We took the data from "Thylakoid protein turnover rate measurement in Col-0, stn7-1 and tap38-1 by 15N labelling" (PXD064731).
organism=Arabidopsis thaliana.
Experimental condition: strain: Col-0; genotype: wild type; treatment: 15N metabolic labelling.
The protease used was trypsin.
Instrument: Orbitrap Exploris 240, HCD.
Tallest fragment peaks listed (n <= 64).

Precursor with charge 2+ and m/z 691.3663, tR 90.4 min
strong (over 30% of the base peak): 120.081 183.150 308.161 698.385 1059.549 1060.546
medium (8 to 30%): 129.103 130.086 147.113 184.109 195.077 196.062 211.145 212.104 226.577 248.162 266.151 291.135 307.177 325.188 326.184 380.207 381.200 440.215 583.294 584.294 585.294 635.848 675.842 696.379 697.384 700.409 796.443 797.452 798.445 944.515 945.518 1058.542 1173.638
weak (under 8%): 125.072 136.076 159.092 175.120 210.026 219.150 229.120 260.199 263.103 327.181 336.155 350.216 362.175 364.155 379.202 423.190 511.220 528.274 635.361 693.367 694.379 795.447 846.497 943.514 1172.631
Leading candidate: NPIDFVLGFMTK (0.99)
Mods: none | Formula: C65H100N14O17S | Bonds covered: 9 of 11 | Observed mass: 1380.718 Da | Order taken from the database: N1-P2, G8-F9
Peak annotations: 147.113 [y1], 248.162 [y2], 379.202 [y3], 583.294 [y5], 696.379 [y6], 795.447 [y7], 212.104 [b2], 325.188 [b3], 440.215 [b4], 129.103 [y1-H2O], 130.086 [y1-NH3], 362.175 [y3-NH3], 195.077 [b2-NH3], 307.177 [b3-H2O], 308.161 [b3-NH3], 423.190 [b4-NH3], 184.109 [a2], 120.081 [imm(F)]